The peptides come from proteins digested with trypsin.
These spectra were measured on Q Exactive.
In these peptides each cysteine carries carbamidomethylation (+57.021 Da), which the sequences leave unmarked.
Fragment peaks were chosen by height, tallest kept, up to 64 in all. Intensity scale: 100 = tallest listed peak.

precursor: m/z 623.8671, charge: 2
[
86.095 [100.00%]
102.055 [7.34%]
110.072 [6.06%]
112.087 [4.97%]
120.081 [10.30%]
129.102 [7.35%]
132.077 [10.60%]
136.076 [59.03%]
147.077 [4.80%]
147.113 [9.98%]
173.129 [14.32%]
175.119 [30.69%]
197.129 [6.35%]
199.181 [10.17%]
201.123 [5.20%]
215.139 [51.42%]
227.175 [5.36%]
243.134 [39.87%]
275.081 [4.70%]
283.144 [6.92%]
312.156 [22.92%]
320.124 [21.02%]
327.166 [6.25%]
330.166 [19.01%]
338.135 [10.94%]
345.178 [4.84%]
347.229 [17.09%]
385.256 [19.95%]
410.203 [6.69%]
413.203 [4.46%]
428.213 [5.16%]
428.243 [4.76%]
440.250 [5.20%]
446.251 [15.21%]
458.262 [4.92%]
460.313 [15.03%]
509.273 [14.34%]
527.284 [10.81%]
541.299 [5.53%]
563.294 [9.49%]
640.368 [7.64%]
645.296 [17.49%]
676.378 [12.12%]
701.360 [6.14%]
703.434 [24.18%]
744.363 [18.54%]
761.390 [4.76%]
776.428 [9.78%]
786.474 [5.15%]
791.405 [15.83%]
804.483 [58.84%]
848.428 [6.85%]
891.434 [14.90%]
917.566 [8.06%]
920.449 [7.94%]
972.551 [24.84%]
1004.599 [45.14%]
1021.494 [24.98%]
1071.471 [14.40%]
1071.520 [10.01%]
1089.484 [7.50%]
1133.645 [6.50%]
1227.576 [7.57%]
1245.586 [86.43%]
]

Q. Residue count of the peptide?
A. Residues: 12.

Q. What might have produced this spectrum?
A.
- IESITGSVITVK: 99%

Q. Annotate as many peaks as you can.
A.
86.10,L/I immonium
804.48,y8
215.14,a2
1004.60,y10
243.13,b2
703.43,y7
312.16,b3-H2O
330.17,b3
347.23,y3
460.31,y4
147.11,y1
917.57,y9
129.10,y1-H2O
102.06,E immonium
1133.65,y11
786.47,y8-H2O
345.18,internal-TGSV

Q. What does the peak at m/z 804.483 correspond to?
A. For m/z 804.483, the assignment is y8: the last 8 residues (TGSVITVK), charge 1+.